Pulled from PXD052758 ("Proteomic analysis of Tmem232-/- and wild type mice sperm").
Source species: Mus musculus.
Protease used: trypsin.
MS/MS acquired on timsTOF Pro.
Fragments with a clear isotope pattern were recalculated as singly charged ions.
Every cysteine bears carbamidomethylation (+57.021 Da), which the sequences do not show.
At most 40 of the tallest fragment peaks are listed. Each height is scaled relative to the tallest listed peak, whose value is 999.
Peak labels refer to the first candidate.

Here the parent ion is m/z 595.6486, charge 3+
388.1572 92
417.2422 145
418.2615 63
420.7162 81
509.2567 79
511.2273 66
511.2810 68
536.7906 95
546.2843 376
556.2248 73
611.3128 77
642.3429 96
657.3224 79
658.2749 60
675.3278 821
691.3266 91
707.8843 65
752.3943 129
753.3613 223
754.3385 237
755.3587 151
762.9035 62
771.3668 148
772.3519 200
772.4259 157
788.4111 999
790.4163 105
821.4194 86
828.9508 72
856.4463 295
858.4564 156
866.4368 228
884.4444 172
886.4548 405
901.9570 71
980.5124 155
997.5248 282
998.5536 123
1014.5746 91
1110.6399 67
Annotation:
ion	m/z
y3	417.2422
y4	546.2843
y5	675.3278
y6	788.4111
y8	1014.5746
b5	657.3224
b6	771.3668
b7	884.4444
b8	997.5248
y12-H2O++	762.9035
b6-NH3	754.3385
b7-H2O	866.4368
b8-NH3	980.5124
a7	856.4463
Assignment: ELERENLLLEEELR
Confidence: high
Modifications: none
Chemical formula: C76H129N21O28
Calculated mass: 1783.9316 Da
Share of listed intensity explained: 58%
Bonds covered: 7 of 13
Source protein: Synemin (Synm, Q70IV5)
Location: 31-44
Taxon: Mus musculus
Observed mass: 1783.924 Da
Order not fixed by the main ion series: E1-E5, E12-R14